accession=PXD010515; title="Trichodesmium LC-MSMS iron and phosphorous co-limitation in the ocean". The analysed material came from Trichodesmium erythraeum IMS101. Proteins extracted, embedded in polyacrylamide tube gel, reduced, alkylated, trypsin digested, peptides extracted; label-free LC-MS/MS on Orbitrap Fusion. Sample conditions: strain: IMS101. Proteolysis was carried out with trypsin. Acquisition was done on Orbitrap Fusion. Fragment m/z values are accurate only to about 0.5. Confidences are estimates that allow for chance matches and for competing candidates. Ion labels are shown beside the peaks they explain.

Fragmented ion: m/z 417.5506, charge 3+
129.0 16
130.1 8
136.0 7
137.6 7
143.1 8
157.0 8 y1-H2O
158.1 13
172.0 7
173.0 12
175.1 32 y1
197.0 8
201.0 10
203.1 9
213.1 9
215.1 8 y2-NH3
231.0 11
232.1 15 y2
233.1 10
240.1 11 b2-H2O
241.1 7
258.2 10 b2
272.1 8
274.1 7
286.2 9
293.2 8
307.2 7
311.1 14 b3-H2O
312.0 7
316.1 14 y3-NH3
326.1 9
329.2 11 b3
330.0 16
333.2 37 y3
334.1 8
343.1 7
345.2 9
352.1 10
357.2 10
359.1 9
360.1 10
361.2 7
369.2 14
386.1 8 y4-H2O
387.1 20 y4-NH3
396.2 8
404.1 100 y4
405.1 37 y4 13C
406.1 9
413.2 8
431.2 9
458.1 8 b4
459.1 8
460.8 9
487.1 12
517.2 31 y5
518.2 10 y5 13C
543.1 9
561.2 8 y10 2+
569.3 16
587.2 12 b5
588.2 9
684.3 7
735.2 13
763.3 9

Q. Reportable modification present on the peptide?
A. None to report.

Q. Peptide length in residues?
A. 11 amino acid residues.

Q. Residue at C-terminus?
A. Arginine (R)

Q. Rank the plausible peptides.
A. EKAEEFLATGR
Conf.: very strong
Not ruled out: nothing close

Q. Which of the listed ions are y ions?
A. y1, y2, y3, y4, y5 and y10.